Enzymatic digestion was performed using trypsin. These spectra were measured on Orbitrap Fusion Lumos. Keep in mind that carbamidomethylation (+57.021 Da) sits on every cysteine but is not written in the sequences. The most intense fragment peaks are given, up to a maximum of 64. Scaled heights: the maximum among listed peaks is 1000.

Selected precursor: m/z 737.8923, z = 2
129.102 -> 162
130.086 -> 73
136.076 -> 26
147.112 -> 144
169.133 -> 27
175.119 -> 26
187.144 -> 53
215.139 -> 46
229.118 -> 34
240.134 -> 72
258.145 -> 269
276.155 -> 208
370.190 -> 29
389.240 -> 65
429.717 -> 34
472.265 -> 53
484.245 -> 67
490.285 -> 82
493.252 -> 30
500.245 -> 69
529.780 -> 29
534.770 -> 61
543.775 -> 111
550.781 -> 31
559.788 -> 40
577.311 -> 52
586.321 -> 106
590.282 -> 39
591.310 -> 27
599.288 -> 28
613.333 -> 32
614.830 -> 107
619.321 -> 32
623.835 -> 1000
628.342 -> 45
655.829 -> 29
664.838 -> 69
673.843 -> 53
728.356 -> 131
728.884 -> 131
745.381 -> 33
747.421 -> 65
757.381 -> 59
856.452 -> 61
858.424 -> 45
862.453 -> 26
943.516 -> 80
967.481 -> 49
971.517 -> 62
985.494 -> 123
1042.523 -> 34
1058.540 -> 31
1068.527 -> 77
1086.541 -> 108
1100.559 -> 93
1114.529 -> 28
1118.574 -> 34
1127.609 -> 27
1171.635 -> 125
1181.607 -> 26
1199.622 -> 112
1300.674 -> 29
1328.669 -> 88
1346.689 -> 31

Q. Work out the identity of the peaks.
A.
  147.112 y1 +K
  276.155 y2 +E
  389.240 y3 +L
  490.285 y4 +T
  747.421 y6 +KE
  862.453 y7 +D
  623.835 y10²⁺ +LRD
  229.118 b2 +LD
  613.333 b5 +LRD
  728.356 b6 +D
  856.452 b7 +K
  985.494 b8 +E
  493.252 b8²⁺
  1086.541 b9 +T
  543.775 b9²⁺
  1199.622 b10 +L
  1328.669 b11 +E
  664.838 b11²⁺
  129.102 y1-H2O
  130.086 y1-NH3
  258.145 y2-H2O
  614.830 y10-H2O²⁺
  967.481 b8-H2O
  484.245 b8-H2O²⁺
  1068.527 b9-H2O
  534.770 b9-H2O²⁺
  1181.607 b10-H2O
  591.310 b10-H2O²⁺
  655.829 b11-H2O²⁺
  1058.540 a9
  1171.635 a10
  1300.674 a11
  728.884 parent-H2O²⁺
  187.144 TL-CO internal
  215.139 TL internal
  500.245 DLRD internal

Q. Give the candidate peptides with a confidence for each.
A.
1. LDLRDDKETLEK	near certain